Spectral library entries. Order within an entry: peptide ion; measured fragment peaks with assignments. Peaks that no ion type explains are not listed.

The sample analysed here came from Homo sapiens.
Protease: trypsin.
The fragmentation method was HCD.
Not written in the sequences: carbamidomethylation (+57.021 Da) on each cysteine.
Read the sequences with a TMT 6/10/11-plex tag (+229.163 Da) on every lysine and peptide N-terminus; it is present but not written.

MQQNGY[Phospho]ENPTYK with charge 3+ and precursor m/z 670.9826
102.055 8 (Imm-E)
136.075 12 (Imm-Y)
171.112 22 (int. PT-CO)
181.097 8 (int. PT-H2O)
199.107 14 (int. PT)
212.102 3 (int. NP)
216.041 100 (Imm-Y(ph))
226.081 9 (int. EN-H2O)
230.169 53 (cleaved tag)
244.092 4 (int. EN)
273.062 11 (int. GY[Phospho]-CO)
301.057 14 (int. GY[Phospho])
333.214 10 (a1)
355.068 3 (int. Y[Phospho]E-H2O)
360.217 3 (y4-H2O++)
361.209 32 (b1)
369.222 23 (y4++)
373.078 4 (int. Y[Phospho]E)
376.274 89 (y1)
430.100 6 (int. GY[Phospho]E)
461.273 6 (a2)
489.268 46 (b2)
539.337 96 (y2)
589.331 10 (a3)
617.326 42 (b3)
622.375 6 (y3-H2O)
640.385 56 (y3)
703.372 4 (a4)
714.341 3 (b4-NH3)
719.426 12 (y4-H2O)
731.369 30 (b4)
737.437 57 (y4)
760.393 3 (a5)
770.381 7 (b5-H2O)
771.364 5 (b5-NH3)
788.390 53 (b5)
834.454 4 (y5-NH3)
851.480 5 (y5)
1003.426 6 (a6)
1014.391 5 (b6-NH3)
1031.418 14 (b6)
1132.468 4 (a7)
1160.463 6 (b7)
1161.460 7 (b7 iso1)
1257.477 5 (b8-NH3)
1274.504 10 (b8)
Chance of being right: 0.99

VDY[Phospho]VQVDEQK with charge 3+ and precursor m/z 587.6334
101.071 24 (Imm-Q)
102.055 5 (Imm-E)
187.107 4 (int. VD-CO)
200.139 3 (int. VQ-CO)
215.102 5 (int. VD)
216.041 27 (Imm-Y(ph))
217.081 9 (int. DE-CO)
228.134 4 (int. VQ)
230.170 44 (cleaved tag)
244.157 7 (y2-NH3++)
245.076 10 (int. DE)
301.243 6 (a1)
329.238 15 (b1)
331.068 2 (int. DY[Phospho]-CO)
343.160 2 (int. QVD)
359.063 2 (int. DY[Phospho])
376.275 68 (y1)
444.264 64 (b2)
486.322 5 (y2-H2O)
487.306 18 (y2-NH3)
504.333 39 (y2)
615.364 14 (y3-H2O)
633.375 25 (y3)
659.299 6 (a3)
687.293 100 (b3)
730.391 7 (y4-H2O)
731.372 4 (y4-NH3)
748.402 41 (y4)
758.366 25 (a4)
786.361 48 (b4)
829.457 2 (y5-H2O)
847.469 9 (y5)
886.424 5 (a5)
887.428 6 (a5 iso1)
914.420 34 (b5)
1013.487 2 (b6)
1128.513 3 (b7)
Chance of being right: 0.99